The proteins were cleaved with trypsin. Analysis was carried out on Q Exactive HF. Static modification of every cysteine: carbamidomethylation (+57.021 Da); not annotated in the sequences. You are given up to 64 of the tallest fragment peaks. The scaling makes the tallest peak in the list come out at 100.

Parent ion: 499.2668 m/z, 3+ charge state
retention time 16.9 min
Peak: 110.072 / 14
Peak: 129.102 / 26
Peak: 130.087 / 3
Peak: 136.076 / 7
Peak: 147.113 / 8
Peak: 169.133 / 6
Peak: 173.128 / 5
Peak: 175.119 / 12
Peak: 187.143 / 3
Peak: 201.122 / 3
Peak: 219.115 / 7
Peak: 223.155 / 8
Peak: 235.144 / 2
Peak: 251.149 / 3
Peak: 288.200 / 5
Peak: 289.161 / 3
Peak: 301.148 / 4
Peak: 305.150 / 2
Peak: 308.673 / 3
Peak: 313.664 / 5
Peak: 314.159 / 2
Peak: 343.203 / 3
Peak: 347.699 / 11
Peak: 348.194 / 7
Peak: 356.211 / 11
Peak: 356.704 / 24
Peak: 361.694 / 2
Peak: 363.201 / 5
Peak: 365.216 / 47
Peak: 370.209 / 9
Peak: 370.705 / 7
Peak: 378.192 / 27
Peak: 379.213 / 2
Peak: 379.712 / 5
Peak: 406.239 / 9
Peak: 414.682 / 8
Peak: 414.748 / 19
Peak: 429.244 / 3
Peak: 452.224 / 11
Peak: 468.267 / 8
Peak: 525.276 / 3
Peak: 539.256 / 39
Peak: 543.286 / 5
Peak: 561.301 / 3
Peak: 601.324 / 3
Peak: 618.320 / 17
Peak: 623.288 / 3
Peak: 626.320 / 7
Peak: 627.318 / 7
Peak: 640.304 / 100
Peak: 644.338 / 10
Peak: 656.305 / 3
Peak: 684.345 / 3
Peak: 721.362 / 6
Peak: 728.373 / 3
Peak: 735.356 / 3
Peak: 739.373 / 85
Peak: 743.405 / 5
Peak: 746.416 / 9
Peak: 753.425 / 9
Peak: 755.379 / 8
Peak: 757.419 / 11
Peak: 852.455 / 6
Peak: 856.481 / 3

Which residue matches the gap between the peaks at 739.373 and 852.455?
Subtraction gives 113.082, which matches the residue mass of leucine or isoleucine (L/I) (113.084).

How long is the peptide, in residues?
A total of 13 residues.

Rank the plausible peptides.
KGDKNTIVTSYNR
How sure: 0.99

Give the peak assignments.
175.119 = y1+, 289.161 = y2+, 452.224 = y3+, 539.256 = y4+, 640.304 = y5+, 739.373 = y6+, 852.455 = y7+, 684.345 = y12++, 301.148 = b3+, 429.244 = b4+, 543.286 = b5+, 644.338 = b6+, 757.419 = b7+, 379.213 = b7++, 856.481 = b8+, 721.362 = y6-H2O+, 525.276 = b5-H2O+, 626.320 = b6-H2O+, 313.664 = b6-H2O++, 314.159 = b6-NH3++, 370.209 = b7-H2O++, 173.128 = VT-CO internal, 201.122 = VT internal, 136.076 = imm Y

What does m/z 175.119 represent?
At m/z 175.119 the ion is y1+, which denotes the last residue (R), charge 1+.

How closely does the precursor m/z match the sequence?
Error -0.3 ppm vs. calculated m/z 499.2670.

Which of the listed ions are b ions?
b3, b4, b5, b6, b7 and b8.